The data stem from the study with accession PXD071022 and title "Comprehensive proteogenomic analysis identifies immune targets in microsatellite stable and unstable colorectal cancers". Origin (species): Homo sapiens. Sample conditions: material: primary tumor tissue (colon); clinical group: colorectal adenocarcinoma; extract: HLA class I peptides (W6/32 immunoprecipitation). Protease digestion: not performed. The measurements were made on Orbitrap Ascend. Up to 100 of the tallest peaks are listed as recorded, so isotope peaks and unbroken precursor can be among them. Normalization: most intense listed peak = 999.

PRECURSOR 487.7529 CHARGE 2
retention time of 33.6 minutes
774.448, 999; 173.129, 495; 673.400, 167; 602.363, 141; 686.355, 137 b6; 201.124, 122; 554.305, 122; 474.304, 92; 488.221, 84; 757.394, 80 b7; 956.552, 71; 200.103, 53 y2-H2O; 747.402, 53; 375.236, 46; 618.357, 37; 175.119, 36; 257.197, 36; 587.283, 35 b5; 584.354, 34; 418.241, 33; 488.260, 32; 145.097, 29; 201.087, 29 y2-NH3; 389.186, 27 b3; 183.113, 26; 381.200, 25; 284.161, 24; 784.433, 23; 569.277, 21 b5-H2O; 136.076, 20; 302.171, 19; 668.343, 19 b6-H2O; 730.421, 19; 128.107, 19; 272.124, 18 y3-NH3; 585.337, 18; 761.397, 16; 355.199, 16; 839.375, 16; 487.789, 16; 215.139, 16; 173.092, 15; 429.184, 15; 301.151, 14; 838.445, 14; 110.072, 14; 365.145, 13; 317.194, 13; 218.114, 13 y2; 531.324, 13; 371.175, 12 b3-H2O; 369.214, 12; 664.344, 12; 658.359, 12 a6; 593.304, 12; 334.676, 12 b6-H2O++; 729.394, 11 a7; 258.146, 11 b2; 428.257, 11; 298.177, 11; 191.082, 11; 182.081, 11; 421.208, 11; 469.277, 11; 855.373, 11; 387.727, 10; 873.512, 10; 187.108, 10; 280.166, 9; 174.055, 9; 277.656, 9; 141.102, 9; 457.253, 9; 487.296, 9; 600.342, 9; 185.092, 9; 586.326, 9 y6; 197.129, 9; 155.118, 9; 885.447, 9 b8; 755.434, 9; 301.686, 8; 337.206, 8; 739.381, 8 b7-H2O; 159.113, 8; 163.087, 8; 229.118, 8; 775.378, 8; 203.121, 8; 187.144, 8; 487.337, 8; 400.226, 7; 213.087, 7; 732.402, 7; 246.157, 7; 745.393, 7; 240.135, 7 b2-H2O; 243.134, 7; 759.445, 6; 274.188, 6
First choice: KEMPTVAQA [probable]
Mods: none | Calculated mass: 973.4903 Da | Error: +1.0 ppm | Bonds covered: 6 of 8 | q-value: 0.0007 | Organism: Homo sapiens | Neutral mass: 973.491 Da | Stretches of unproven order: K1-E2, P4-T5